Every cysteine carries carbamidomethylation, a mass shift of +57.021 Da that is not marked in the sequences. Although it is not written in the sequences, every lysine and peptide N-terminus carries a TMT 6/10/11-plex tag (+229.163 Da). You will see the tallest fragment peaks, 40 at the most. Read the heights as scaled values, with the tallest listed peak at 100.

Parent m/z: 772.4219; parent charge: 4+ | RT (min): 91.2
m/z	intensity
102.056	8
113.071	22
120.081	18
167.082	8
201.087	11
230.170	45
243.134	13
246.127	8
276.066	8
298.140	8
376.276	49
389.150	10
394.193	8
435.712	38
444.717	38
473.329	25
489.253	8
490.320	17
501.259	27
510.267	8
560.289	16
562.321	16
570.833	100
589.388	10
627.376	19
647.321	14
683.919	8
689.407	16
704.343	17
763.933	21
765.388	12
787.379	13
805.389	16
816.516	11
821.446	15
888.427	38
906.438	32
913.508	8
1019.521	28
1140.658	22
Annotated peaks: 376.276 [y1 +K]; 689.407 [y4 +PTD]; 1140.658 [y8]; 570.833 [y8^2]; 627.376 [y9^2 +L]; 683.919 [y10^2 +I]; 763.933 [y11^2 +C]; 821.446 [y12^2 +D]; 913.508 [y14^2 +AL]; 489.253 [b3 +DGS]; 560.289 [b4 +A]; 647.321 [b5 +S]; 704.343 [b6 +G]; 805.389 [b7 +T]; 906.438 [b8 +T]; 1019.521 [b9 +L]; 562.321 [y8-NH3^2]; 787.379 [b7-H2O]; 888.427 [b8-H2O]; 201.087 [internal EA]; 243.134 [internal LE]; 276.066 [internal DC]; 389.150 [internal LDC]; 102.056 [immonium E]; 230.170 [tag ion]
Shortlist: {"DGSASGTTLLEALDCILPPTRPTDK": "99%"}
PTMs: only the fixed ones
Chemical formula: C127[13C]8H226N32[15N]2O45S
Calculated mass: 3085.6371 Da
Precursor error: +6.9 ppm
Explained intensity: 68%
Cleavages seen: 15 of 24
Protein match: Elongation factor 1-alpha 1 (Eef1a1, P10126)

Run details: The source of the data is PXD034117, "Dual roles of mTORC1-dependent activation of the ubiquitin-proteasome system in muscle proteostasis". Biological source: Mus musculus. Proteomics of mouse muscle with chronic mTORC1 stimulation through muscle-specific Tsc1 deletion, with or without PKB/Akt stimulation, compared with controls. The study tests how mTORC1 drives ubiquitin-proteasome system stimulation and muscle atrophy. Sample conditions: material: skeletal muscle. Enzyme: trypsin. Analysis was carried out on Q Exactive HF.